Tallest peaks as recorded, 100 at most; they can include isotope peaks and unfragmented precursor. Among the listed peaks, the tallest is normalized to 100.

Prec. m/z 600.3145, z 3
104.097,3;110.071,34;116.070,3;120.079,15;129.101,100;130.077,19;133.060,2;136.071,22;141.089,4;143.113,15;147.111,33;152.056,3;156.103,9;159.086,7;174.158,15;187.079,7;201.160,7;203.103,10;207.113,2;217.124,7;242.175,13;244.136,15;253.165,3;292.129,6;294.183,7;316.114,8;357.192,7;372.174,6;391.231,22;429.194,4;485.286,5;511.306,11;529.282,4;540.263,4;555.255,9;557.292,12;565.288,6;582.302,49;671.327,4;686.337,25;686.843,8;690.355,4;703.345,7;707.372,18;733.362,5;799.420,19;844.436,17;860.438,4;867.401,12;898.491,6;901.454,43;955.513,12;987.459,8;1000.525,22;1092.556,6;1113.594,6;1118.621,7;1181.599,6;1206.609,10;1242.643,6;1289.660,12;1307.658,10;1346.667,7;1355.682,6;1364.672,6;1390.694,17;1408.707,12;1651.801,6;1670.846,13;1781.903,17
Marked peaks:
mz,ion
110.071,immonium H
120.079,immonium F
129.101,y1-H2O+
147.111,y1+
203.103,internal TT
294.183,y2+
316.114,internal GEE
372.174,internal EEI
391.231,y3+
540.263,b5-NH3+
557.292,b5+
686.337,b6+
690.355,y6-NH3+
707.372,y6+
799.420,b7+
844.436,y7+
898.491,b8+
901.454,y8+
955.513,b9+
1000.525,y9+
1092.556,b10+
1113.594,y10+
1206.609,b11+
1242.643,y11+
1289.660,b12-H2O+
1307.658,b12+
1390.694,b13-H2O+
1408.707,b13+
1670.846,y15+
Peptide candidates:
* KGEEIEIVGHNTTPFK (confident)
Molecular formula: C80H127N21O26
Precursor mass error: -2.5 ppm
Explained intensity: 59%
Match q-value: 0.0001

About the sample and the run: The digestion used trypsin.